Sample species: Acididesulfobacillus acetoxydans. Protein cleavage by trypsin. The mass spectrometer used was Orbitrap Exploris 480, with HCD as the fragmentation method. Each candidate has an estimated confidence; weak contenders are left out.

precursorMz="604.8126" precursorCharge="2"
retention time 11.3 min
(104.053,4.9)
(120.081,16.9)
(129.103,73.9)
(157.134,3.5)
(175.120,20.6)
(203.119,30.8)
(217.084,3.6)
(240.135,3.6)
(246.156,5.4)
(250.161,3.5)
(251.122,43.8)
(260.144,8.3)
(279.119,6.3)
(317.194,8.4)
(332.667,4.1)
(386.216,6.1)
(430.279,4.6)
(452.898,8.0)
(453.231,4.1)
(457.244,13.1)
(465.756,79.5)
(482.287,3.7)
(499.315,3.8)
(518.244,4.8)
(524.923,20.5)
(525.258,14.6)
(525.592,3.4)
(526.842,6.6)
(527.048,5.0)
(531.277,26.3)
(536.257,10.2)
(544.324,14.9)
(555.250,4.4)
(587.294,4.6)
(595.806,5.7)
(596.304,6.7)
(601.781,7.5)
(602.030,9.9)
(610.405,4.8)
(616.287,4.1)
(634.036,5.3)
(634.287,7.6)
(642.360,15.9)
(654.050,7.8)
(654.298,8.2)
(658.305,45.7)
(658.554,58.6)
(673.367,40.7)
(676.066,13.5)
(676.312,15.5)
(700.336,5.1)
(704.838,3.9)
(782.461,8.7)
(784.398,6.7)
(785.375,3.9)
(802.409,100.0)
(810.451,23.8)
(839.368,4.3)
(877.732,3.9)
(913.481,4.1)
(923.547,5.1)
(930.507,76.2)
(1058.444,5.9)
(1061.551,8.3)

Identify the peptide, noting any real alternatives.
FMKEENIAAR
P(correct): 99%

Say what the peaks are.
m/z 104.053: imm M
m/z 120.081: imm F
m/z 175.120: y1
m/z 246.156: y2
m/z 251.122: a2
m/z 260.144: int(MK)
m/z 279.119: b2
m/z 317.194: y3
m/z 430.279: y4
m/z 457.244: y8-NH3++
m/z 465.756: y8++
m/z 518.244: b4-H2O
m/z 531.277: y9++
m/z 536.257: b4
m/z 544.324: y5
m/z 595.806: p-H2O++
m/z 596.304: p-NH3++
m/z 673.367: y6
m/z 784.398: y7-H2O
m/z 785.375: y7-NH3
m/z 802.409: y7
m/z 913.481: y8-NH3
m/z 930.507: y8
m/z 1061.551: y9

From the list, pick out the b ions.
b2 and b4.